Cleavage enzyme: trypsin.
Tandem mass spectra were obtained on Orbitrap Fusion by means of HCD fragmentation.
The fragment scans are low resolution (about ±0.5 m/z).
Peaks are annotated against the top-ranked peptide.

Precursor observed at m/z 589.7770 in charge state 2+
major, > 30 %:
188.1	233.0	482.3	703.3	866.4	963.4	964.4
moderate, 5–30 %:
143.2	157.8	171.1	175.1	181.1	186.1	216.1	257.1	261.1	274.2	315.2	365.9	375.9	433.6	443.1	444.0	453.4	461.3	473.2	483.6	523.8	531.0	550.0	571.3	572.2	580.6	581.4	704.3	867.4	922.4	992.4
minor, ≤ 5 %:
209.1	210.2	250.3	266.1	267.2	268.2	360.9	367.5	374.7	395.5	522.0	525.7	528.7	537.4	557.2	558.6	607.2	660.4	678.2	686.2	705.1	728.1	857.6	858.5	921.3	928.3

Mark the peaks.
175.1 (y1), 188.1 (a2), 216.1 (b2), 257.1 (y2-NH3), 274.2 (y2), 482.3 (y8++), 571.3 (y5-NH3), 580.6 (precursor-H2O++), 686.2 (y6-NH3), 703.3 (y6), 704.3 (y6 M+1), 866.4 (y7), 867.4 (y7 M+1), 963.4 (y8), 964.4 (y8 M+1)

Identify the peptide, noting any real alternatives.
- NTPYDGQEVR, probability 99%

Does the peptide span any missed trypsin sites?
No missed sites.